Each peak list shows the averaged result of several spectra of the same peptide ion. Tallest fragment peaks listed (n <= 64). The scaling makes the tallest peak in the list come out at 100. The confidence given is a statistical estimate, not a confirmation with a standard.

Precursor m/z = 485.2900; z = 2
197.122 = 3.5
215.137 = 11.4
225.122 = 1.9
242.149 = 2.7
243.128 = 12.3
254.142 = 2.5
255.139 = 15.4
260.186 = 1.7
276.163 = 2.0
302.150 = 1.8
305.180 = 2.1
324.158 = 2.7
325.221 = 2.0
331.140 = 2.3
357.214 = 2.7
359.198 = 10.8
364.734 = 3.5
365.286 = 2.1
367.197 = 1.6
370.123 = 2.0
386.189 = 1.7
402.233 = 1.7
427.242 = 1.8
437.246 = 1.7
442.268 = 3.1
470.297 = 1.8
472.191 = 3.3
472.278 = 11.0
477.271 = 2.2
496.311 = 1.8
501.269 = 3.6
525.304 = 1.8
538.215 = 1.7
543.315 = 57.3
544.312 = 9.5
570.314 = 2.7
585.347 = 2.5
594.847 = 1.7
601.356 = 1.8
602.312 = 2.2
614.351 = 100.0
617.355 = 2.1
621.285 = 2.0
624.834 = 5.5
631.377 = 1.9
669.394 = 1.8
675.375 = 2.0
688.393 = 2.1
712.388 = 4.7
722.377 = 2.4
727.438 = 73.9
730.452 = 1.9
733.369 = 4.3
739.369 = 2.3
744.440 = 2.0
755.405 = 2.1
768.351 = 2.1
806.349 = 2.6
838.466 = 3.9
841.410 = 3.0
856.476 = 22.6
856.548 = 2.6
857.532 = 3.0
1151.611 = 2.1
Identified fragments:
359.198: y3 +SPR
472.278: y4 +L
543.315: y5 +A
614.351: y6 +A
727.438: y7 +L
856.476: y8 +E
243.128: b2 +LE
427.242: b4 +LA
255.139: y2-NH3
525.304: y5-H2O
838.466: y8-H2O
225.122: b2-H2O
215.137: a2
544.312: y5 isotope
What it could be: {"LELAALSPR": "99%"}
PTMs: none
Formula: C43H76N12O13
Order not fixed by the main ion series: S7-R9

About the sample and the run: The biological material was derived from Zea mays. Fragmentation: CID.